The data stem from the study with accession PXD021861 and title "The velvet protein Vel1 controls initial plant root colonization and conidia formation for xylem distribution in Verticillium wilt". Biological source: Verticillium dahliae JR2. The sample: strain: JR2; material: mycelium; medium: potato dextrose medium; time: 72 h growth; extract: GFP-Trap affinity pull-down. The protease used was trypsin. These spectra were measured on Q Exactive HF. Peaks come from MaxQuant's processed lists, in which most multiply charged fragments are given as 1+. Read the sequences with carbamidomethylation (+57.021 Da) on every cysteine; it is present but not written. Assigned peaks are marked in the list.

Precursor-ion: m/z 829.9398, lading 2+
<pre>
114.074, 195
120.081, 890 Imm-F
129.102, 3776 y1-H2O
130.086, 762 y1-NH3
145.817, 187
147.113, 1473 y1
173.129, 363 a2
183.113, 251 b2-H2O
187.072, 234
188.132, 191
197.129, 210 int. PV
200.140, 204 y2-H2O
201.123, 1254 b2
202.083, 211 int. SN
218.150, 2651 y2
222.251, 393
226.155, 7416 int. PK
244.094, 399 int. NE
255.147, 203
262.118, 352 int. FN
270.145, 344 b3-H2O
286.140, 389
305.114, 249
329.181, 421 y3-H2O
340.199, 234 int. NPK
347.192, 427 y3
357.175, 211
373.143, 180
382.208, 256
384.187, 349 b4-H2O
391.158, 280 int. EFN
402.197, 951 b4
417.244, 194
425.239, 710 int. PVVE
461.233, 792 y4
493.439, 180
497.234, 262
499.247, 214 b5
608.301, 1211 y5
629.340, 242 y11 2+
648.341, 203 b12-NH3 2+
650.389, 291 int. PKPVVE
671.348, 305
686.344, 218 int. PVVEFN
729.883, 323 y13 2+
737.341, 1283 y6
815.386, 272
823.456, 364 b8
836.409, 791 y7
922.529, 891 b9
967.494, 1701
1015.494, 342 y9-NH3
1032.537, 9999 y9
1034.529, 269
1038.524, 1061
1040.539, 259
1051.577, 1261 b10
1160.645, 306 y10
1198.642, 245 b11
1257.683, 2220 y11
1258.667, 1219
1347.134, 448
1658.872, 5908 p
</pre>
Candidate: LSSNPKPVVEFNEAK
Confidence in the match: very strong, 99%
Modifications: none
Elemental formula: C74H119N19O24
Calculated monoisotopic mass: 1657.8675 Da
Bonds covered: 11 of 14
Observed mass: 1657.865 Da
Order not fixed by the main ion series: L1-S2, S3-N4, P7-V8